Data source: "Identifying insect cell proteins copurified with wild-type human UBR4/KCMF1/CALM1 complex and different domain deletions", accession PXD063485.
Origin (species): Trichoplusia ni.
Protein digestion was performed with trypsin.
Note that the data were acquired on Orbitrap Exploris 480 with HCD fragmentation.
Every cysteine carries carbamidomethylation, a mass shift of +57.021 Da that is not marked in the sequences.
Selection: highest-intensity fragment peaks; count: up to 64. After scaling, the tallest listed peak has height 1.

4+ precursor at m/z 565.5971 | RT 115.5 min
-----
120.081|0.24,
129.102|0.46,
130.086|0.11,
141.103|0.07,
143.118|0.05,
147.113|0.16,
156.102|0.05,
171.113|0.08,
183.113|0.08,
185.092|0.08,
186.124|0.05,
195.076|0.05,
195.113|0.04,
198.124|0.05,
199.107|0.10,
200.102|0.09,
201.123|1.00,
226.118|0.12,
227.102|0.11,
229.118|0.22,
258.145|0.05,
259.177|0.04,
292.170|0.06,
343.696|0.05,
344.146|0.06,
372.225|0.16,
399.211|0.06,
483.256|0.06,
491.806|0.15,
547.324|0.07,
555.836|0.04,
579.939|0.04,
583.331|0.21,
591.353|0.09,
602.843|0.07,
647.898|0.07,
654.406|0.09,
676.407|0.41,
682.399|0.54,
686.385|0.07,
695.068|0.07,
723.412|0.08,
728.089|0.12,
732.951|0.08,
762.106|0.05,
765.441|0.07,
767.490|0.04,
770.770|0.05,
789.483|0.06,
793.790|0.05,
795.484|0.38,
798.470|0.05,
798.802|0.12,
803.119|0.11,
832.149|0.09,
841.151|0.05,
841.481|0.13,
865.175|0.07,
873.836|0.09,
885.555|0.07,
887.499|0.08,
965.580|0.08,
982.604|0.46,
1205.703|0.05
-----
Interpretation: [+43.0058]-AQRLAVLLGLAQPPTRASLLK (55%); or none of these (45%)
Explained peaks: [(147.113, "y1 +K"), (885.555, "y8"), (982.604, "y9 +P"), (491.806, "y9++"), (555.836, "y10++ +Q"), (591.353, "y11++ +A"), (647.898, "y12++ +L"), (676.407, "y13++ +G"), (732.951, "y14++ +L"), (789.483, "y15++ +L"), (399.211, "b3 +[+43.0058]-AQR"), (583.331, "b5 +LA"), (292.170, "b5++"), (682.399, "b6 +V"), (795.484, "b7 +L"), (965.580, "b9 +LG"), (129.102, "y1-H2O"), (130.086, "y1-NH3"), (547.324, "y10-NH3++"), (654.406, "a6"), (767.490, "a7")]